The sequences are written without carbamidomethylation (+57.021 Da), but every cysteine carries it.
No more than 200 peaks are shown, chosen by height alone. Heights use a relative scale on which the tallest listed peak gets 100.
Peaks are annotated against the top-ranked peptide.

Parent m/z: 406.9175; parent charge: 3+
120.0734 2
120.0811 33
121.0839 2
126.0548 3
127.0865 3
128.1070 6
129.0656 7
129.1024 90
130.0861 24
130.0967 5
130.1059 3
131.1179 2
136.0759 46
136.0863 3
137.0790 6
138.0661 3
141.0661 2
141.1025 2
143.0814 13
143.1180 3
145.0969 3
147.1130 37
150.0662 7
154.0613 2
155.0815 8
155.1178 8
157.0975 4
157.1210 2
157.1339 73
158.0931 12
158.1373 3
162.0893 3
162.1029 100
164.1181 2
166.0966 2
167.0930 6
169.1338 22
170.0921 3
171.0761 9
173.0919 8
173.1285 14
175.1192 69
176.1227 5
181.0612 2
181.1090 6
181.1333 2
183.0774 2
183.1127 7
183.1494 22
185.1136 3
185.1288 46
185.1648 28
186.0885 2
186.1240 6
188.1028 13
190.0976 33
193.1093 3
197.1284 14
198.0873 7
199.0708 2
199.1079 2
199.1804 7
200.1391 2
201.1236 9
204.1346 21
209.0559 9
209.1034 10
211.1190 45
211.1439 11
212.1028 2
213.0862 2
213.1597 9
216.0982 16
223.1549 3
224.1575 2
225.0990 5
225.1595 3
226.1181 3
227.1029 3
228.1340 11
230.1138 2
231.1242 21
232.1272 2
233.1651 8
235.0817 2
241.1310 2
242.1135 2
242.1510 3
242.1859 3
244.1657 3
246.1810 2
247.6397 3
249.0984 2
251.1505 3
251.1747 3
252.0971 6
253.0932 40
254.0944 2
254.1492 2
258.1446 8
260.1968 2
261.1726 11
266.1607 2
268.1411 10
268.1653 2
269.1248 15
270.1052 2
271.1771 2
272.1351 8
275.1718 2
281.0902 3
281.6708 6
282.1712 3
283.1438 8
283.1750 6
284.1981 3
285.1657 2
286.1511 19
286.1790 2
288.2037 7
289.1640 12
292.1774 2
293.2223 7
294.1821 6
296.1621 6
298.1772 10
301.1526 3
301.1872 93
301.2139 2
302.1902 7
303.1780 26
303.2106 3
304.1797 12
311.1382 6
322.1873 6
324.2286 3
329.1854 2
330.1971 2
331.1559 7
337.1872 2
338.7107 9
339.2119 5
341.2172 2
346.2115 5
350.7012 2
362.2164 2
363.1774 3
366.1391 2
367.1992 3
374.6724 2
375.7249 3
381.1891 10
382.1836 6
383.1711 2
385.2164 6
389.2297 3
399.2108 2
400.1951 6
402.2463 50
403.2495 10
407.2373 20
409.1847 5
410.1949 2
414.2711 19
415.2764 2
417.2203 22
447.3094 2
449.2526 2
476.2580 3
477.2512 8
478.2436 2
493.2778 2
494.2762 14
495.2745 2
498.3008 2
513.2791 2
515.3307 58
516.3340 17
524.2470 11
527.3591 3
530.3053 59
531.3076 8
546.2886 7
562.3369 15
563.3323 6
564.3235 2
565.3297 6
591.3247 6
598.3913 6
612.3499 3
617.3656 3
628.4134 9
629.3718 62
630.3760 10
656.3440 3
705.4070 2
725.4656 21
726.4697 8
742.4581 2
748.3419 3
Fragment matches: y1+ at 175.12, y2+ at 303.18, y3+ at 402.25, y4+ at 515.33, y5+ at 628.41, y6+ at 725.47, b2+ at 242.19, b4+ at 494.28, b4++ at 247.64, b5+ at 591.32, y1-NH3+ at 158.09, y2-H2O+ at 285.17, y2-NH3+ at 286.15, y3-NH3+ at 385.22, y4-NH3+ at 498.30, b2-NH3+ at 225.16, b3-NH3+ at 362.22, b4-H2O+ at 476.26, b4-NH3+ at 477.25, a5+ at 563.33, y1+ isotope at 176.12, y2+ isotope at 304.18, y3+ isotope at 403.25, y4+ isotope at 516.33, y6+ isotope at 726.47
Best match: IKHDPLLVQR 99%
Precursor error: +5.1 ppm; Matched intensity: 18%; Source protein: Haem-binding uptake Tiki superfamily ChaN domain-containing protein (TDE_1290, Q73N65); Residues: 56-65; Organism: Treponema denticola; Order not fixed by the main ion series: I1-K2, H3-D4

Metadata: This one is from Treponema denticola ATCC 35405. Sample details: strain: ATCC 35405. Digest: trypsin. Instrument: Q Exactive, HCD.